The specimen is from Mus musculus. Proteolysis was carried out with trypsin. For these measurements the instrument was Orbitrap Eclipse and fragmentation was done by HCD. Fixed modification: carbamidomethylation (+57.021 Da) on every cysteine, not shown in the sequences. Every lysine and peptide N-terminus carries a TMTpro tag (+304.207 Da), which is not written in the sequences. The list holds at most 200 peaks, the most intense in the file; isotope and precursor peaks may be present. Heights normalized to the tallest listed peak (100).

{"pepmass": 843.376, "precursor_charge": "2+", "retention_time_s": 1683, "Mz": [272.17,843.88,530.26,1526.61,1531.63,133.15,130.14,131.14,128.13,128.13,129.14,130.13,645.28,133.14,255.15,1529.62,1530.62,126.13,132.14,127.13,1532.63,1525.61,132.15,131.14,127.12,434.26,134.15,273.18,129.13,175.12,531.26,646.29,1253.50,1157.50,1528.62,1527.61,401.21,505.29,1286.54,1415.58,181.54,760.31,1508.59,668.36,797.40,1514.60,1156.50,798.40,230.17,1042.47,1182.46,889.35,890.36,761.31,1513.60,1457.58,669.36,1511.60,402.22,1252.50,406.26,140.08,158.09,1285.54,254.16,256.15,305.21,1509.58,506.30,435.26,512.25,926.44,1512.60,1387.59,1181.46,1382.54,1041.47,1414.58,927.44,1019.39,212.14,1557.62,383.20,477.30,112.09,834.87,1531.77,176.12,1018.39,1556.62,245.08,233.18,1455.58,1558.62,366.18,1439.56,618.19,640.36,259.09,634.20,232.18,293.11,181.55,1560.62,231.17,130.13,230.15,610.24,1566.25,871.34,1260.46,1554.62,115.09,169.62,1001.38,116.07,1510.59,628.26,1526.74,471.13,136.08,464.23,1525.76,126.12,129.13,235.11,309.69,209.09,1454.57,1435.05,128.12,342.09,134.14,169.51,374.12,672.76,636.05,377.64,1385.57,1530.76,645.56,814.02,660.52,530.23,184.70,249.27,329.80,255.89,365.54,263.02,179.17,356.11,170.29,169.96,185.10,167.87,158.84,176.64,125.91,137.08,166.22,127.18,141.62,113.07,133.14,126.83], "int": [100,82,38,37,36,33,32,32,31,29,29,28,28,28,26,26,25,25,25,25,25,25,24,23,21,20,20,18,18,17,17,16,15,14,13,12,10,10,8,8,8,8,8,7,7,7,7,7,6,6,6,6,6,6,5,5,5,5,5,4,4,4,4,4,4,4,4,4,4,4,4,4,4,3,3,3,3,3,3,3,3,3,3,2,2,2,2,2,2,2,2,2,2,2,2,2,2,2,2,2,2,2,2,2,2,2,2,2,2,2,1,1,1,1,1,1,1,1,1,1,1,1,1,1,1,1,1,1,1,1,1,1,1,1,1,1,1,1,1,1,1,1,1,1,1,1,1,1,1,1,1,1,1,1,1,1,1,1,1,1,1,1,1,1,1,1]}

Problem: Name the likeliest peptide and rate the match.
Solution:
1. EAYEEDDEEPR, probability 99%

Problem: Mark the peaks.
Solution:
175.12	y1
272.17	y2
401.21	y3
530.26	y4
645.28	y5
760.31	y6
889.35	y7
1018.39	y8
1181.46	y9
1252.50	y10
434.26	b1
505.29	b2
668.36	b3
797.40	b4
926.44	b5
1041.47	b6
1156.50	b7
1285.54	b8
1414.58	b9
158.09	y1-NH3
254.16	y2-H2O
255.15	y2-NH3
383.20	y3-H2O
512.25	y4-H2O
628.26	y5-NH3
871.34	y7-H2O
406.26	a1
477.30	a2
640.36	a3
235.11	internal AY
245.08	internal ED
259.09	internal EE
293.11	internal YE
356.11	internal EED-H2O
374.12	internal EED
112.09	imm R-NH3
136.08	imm Y
305.21	cleaved tag
126.12	tag reporter
126.13	tag reporter
127.12	tag reporter
127.13	tag reporter
128.12	tag reporter
128.13	tag reporter
128.13	tag reporter
129.13	tag reporter
129.13	tag reporter
129.14	tag reporter
130.13	tag reporter
130.13	tag reporter
130.14	tag reporter
131.14	tag reporter
131.14	tag reporter
132.14	tag reporter
132.15	tag reporter
133.14	tag reporter
133.14	tag reporter
133.15	tag reporter
134.14	tag reporter
134.15	tag reporter
176.12	y1 isotope
256.15	y2-NH3 isotope
273.18	y2 isotope
402.22	y3 isotope
435.26	b1 isotope
506.30	b2 isotope
531.26	y4 isotope
646.29	y5 isotope
669.36	b3 isotope
761.31	y6 isotope
798.40	b4 isotope
890.36	y7 isotope
927.44	b5 isotope

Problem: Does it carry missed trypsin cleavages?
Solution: Count: 0.

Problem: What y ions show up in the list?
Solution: y1, y2, y3, y4, y5, y6, y7, y8, y9 and y10.

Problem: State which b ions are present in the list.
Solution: b1, b2, b3, b4, b5, b6, b7, b8 and b9.

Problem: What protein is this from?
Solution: DnaJ homolog subfamily A member 4 (Dnaja4, Q9JMC3), residues 379 to 389.